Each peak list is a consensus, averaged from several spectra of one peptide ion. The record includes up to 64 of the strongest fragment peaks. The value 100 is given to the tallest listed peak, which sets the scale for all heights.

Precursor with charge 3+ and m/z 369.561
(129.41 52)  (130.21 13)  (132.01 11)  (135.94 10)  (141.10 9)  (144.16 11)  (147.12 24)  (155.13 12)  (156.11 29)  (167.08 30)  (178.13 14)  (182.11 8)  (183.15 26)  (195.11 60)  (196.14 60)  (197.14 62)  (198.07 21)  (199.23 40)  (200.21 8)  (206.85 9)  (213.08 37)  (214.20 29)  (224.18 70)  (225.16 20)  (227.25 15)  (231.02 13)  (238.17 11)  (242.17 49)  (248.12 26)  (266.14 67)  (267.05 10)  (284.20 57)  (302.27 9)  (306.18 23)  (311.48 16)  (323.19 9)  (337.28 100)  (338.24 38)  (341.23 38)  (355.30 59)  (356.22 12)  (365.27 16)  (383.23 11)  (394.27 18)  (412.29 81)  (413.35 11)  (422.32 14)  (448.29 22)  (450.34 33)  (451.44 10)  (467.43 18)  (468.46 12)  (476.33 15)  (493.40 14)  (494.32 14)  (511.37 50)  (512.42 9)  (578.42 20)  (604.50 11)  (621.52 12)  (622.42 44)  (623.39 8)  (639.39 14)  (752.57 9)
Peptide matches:
1. QLLLQVAGHK (very high, 99%)
Mods: none | Share of listed intensity explained: 44%
Marked peaks:
| m/z | ion |
|---|---|
| 337.28 | b3-H2O |
| 412.29 | y4 |
| 224.18 | b2-H2O |
| 266.14 | y2-H2O |
| 355.30 | b3 |
| 284.20 | y2 |
| 511.37 | y5 |
| 242.17 | b2 |
| 341.23 | y3 |
| 450.34 | b4-H2O |
| 147.12 | y1 |
| 578.42 | b5-H2O |
| 394.27 | y4-H2O |
| 639.39 | y6 |
| 356.22 | b3 M+1 |
| 413.35 | y4 M+1 |
| 451.44 | b4-H2O M+1 |
| 512.42 | y5 M+1 |
| 323.19 | y3-H2O |
| 752.57 | y7 |
| 206.85 | y4²⁺ |

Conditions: The sample analysed here came from Zea mays. MS2 fragmentation method: HCD. Fragment m/z values are accurate only to about 0.5.